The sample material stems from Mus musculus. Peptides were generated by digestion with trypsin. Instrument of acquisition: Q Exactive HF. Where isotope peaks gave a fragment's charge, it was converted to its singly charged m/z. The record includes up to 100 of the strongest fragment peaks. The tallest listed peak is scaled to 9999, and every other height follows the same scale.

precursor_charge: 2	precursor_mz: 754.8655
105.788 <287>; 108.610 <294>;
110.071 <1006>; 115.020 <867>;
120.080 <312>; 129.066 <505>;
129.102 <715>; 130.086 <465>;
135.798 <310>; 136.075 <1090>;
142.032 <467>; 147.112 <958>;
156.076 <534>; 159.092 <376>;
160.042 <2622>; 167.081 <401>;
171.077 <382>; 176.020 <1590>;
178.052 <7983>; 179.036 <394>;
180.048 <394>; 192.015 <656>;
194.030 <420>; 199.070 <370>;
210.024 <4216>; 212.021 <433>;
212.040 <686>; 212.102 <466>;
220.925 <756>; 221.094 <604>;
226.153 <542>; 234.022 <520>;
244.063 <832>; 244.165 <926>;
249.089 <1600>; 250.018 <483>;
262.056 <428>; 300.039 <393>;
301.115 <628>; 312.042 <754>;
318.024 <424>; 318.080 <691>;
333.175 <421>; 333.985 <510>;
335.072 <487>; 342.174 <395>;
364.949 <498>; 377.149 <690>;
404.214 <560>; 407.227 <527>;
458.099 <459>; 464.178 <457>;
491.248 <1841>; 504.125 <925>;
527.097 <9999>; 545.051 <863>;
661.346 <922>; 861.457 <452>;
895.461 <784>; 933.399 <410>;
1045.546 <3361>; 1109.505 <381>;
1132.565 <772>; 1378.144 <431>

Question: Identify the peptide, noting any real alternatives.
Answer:
  M(ox)TQSPSSLAVSAGEK [99%]

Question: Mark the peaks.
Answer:
129.102 y1-H2O+
130.086 y1-NH3+
147.112 y1+
221.094 a2+
249.089 b2+
333.175 y3+
377.149 b3+
404.214 y4+
464.178 b4+
491.248 y5+
661.346 y7+
861.457 y9+
1045.546 y11+
1132.565 y12+

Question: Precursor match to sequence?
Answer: Calculated m/z: 754.8667; error: -1.6 ppm.

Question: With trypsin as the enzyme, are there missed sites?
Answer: Zero.

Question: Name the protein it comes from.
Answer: Immunoglobulin kappa chain variable 8-27 (Igkv8-27, A0A0G2JF28), residues 24 to 38 (not unique: other genes encoding it, 1).